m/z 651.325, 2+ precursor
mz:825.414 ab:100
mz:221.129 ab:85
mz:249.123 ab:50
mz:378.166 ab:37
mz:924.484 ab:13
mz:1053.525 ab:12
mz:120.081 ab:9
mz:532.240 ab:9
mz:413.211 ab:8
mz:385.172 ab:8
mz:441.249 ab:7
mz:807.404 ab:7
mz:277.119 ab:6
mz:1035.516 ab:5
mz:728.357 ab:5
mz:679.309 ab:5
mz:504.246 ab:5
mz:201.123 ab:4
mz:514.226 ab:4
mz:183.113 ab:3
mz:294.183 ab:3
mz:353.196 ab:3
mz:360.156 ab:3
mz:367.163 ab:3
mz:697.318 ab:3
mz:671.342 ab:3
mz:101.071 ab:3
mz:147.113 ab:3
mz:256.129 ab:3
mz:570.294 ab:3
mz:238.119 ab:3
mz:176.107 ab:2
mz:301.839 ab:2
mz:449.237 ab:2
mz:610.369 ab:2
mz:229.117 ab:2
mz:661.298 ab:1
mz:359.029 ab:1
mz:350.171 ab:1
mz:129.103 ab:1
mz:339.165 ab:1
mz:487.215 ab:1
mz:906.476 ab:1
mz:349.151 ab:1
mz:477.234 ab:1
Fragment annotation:
147.11 → y1
294.18 → y2
441.25 → y3
570.29 → y4
671.34 → y5
728.36 → y6
825.41 → y7
413.21 → y7(2+)
924.48 → y8
1053.53 → y9
249.12 → b2
378.17 → b3
477.23 → b4
129.10 → y1-H2O
807.40 → y7-H2O
906.48 → y8-H2O
1035.52 → y9-H2O
360.16 → b3-H2O
221.13 → a2
350.17 → a3
449.24 → a4
201.12 → int(EV-CO)
229.12 → int(EV)
238.12 → int(PGT-H2O)
256.13 → int(PGT)
277.12 → int(FE)
385.17 → int(PGTE)
532.24 → int(PGTEF)
679.31 → int(PGTEFF)
120.08 → immonium F
Match: TFEVPGTEFFK
Conf.: almost certain, 99%
Modifications: none
Elemental formula: C63H88N12O18
Monoisotopic mass: 1300.6340 Da
Matched intensity: 92%
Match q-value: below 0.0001

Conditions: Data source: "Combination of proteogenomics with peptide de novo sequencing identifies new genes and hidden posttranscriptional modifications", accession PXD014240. The origin of the sample is Sordaria macrospora. Recorded for this sample: strain: R19027 (wild type); genotype: wild type; genome: PRJNA391581; material: mycelium; time: 7 days; medium: BMM liquid medium; method: trypsin digestion, pH 8. Cleavage enzyme: trypsin.